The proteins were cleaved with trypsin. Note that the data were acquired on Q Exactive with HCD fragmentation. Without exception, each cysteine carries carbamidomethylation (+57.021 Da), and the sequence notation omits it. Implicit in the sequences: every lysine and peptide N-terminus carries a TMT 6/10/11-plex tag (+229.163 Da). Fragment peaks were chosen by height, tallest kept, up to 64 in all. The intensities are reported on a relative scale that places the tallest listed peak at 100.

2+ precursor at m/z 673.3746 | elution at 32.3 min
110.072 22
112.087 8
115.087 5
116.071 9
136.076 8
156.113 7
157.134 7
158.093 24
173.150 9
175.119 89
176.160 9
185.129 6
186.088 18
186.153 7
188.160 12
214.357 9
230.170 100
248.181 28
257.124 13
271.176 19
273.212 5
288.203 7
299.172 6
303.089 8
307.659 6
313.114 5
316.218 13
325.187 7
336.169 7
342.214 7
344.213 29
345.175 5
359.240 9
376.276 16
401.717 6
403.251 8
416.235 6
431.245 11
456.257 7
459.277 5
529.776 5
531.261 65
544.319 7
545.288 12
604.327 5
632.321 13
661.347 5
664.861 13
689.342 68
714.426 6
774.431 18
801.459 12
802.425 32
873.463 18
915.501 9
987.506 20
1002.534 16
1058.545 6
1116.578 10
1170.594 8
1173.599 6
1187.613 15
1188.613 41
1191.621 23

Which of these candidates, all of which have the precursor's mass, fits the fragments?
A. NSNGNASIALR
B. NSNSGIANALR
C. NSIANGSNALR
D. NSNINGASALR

B = NSNSGIANALR.

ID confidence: confident, 99%
Marked peaks: 112.087 (imm(R-NH3)); 157.134 (internal-IA-CO); 158.093 (y(1)-NH3); 175.119 (y(1)); 185.129 (internal-IA); 186.088 (internal-AN); 230.170 (whole tag); 257.124 (internal-ANA); 271.176 (y(2)-NH3); 288.203 (y(2)); 299.172 (internal-IAN); 316.218 (a(1)); 342.214 (y(3)-NH3); 344.213 (b(1)); 359.240 (y(3)); 403.251 (a(2)); 431.245 (b(2)); 456.257 (y(4)-NH3); 544.319 (y(5)); 545.288 (b(3)); 604.327 (a(4)); 632.321 (b(4)); 661.347 (a(5)); 664.861 (prec-NH3²⁺); 689.342 (b(5)); 714.426 (y(7)); 774.431 (a(6)); 801.459 (y(8)); 802.425 (b(6)); 873.463 (b(7)); 915.501 (y(9)); 987.506 (b(8)); 1002.534 (y(10)); 1058.545 (b(9))